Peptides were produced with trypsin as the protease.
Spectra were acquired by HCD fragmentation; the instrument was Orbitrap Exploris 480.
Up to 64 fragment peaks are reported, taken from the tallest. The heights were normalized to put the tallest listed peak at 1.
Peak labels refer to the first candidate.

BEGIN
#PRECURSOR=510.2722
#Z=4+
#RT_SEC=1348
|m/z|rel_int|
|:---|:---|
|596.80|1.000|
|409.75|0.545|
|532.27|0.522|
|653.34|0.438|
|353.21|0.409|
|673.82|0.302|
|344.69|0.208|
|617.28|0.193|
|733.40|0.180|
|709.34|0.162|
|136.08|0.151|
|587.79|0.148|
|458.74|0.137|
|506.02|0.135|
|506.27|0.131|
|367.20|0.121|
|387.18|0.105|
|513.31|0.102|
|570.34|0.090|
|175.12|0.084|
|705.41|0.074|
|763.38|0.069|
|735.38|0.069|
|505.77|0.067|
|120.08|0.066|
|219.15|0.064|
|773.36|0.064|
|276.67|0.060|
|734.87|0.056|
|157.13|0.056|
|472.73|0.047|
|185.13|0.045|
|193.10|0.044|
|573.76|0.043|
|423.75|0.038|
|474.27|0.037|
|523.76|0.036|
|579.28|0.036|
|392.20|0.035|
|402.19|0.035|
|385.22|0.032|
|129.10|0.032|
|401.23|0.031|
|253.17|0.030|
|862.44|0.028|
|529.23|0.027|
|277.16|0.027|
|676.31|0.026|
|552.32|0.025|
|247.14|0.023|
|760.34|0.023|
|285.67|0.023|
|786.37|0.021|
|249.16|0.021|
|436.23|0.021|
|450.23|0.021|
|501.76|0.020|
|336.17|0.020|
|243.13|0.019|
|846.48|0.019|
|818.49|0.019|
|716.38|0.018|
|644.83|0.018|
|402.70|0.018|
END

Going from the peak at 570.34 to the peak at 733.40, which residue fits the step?
Gap of 163.06 observed, consistent with residue mass 163.06 for tyrosine (Y).

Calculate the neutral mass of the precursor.
Neutral mass = 4 × (m/z − 1.00728) = 2037.060 Da.

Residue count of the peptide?
Residues: 16.

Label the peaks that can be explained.
175.12 y1+ | 344.69 y5++ | 458.74 y7++ | 532.27 y8++ | 596.80 y9++ | 653.34 y10++ | 734.87 y11++ | 763.38 y12++ | 385.22 b3+ | 513.31 b4+ | 570.34 b5+ | 285.67 b5++ | 733.40 b6+ | 367.20 b6++ | 846.48 b7+ | 423.75 b7++ | 336.17 y5-NH3++ | 786.37 y6-NH3+ | 450.23 y7-NH3++ | 523.76 y8-NH3++ | 587.79 y9-H2O++ | 644.83 y10-NH3++ | 253.17 b2-NH3+ | 276.67 b5-H2O++ | 277.16 b5-NH3++ | 716.38 b6-NH3+ | 705.41 a6+ | 818.49 a7+ | 505.77 parent-H2O++++ | 506.02 parent-NH3++++ | 243.13 IE internal | 120.08 imm. F | 136.08 imm. Y | 506.27 parent-NH3++++ isotope

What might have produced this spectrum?
LRDKGYIEFLDRGHYR - very strong, 99%

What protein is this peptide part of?
Type II site-specific deoxyribonuclease (Amuc_1564, B2ULJ8), residues 239 to 254.

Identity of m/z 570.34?
The peak at m/z 570.34 comes from b5+, that is, the first 5 residues (LRDKG), charge 1+.

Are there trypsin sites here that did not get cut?
The peptide has 3, after R2, K4 and R12.

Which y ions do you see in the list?
y1, y5, y7, y8, y9, y10, y11 and y12.